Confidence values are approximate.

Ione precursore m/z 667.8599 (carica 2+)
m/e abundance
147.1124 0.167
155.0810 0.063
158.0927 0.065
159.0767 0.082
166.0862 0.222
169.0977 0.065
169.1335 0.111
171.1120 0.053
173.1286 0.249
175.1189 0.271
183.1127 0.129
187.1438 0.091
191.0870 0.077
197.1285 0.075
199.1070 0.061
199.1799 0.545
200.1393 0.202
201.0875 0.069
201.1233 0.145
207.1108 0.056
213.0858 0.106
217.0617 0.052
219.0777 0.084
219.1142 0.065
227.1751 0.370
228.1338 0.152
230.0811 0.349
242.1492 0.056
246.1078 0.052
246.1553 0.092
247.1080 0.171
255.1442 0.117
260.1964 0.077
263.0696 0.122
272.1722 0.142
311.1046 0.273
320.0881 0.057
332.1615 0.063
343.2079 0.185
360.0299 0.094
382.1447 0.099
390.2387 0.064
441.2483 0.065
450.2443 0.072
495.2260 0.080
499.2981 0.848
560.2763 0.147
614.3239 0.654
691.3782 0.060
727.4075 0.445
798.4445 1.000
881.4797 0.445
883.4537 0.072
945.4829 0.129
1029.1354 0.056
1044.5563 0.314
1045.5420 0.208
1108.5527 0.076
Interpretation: LLYM[Oxidation]AIDGVAPR
Confidence: 99%
Chemical formula: C60H99N15O17S; Calculated monoisotopic mass: 1333.7064 Da; Matched intensity: 62%; Bonds covered: 9 of 11; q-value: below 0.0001; From protein: 5'-3' exoribonuclease 2 (XRN2, Q9H0D6); Protein's organism: Homo sapiens; Neutral mass: 1333.705 Da; Order not fixed by the main ion series: G8-V9
Explained peaks: 158.0927 = y1-17; 169.0977 = internal-AP; 171.1120 = internal-VA; 175.1189 = y1; 199.1799 = a2; 219.0777 = internal-M[Oxidation]A; 227.1751 = b2; 228.1338 = internal-GVA; 255.1442 = y2-17; 272.1722 = y2; 311.1046 = internal-YM[Oxidation]; 332.1615 = internal-M[Oxidation]AI; 343.2079 = y3; 382.1447 = internal-YM[Oxidation]A; 390.2387 = b3; 495.2260 = internal-LYM[Oxidation]A; 499.2981 = y5; 614.3239 = y6; 727.4075 = y7; 798.4445 = y8; 881.4797 = y9-64; 945.4829 = y9; 1045.5420 = b10-18; 1108.5527 = y10

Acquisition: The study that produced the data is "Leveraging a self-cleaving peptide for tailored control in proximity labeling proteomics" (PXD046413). In terms of species, the sample is from Homo sapiens. Sample conditions: material: cells; extract: streptavidin pull-down of biotinylated proteins. Cleaved with trypsin. Mass spectrometer: Q Exactive HF. The peak lists were processed by MaxQuant, which moves fragments of known charge to their 1+ m/z.